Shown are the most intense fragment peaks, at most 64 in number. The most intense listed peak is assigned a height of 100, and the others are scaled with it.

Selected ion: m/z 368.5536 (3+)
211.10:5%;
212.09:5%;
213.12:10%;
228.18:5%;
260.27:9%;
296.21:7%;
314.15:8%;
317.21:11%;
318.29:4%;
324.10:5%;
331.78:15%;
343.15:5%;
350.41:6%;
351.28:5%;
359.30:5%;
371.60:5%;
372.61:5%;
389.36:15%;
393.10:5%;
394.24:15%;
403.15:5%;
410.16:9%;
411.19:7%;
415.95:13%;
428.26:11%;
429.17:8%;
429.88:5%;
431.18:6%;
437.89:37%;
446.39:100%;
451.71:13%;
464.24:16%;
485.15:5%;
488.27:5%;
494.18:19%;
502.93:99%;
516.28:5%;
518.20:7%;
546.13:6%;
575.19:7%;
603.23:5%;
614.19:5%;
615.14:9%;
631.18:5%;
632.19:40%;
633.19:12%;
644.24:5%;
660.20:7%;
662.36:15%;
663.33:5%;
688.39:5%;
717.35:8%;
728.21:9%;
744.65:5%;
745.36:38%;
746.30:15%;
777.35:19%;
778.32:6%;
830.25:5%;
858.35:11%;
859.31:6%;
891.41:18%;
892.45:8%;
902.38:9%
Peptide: VLNDK[Butyryl]FGIK
ID confidence: 0.85
Modified residues: butyrylation on K5
Formula: C52H86N12O14
Error: +0.3 ppm
Intensity explained: 45%
Source protein: Glyceraldehyde-3-phosphate dehydrogenase 1 (gapA, P09124)
Residues: 163-171
Measured neutral mass: 1102.639 Da
Peak identities: 446.39 (y7++), 502.93 (y8++), 777.35 (y6+), 891.41 (y7+), 464.24 (y4+), 394.24 (b6++), 662.36 (y5+), 331.78 (y5++), 389.36 (y6++), 317.21 (y3+), 213.12 (b2+), 260.27 (y2+), 892.45 (y7+ M+1), 778.32 (y6+ M+1), 663.33 (y5+ M+1)

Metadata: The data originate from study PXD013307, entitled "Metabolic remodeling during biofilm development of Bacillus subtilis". The sample was taken from Bacillus subtilis subsp. subtilis NCIB 3610 = ATCC 6051 = DSM 10. Recorded for this sample: strain: NCIB 3610; material: pellicle biofilm cells; time: 28 h. Proteins were proteolysed with trypsin. Peptide fragmentation: HCD. Fragment tolerance: 0.5 m/z.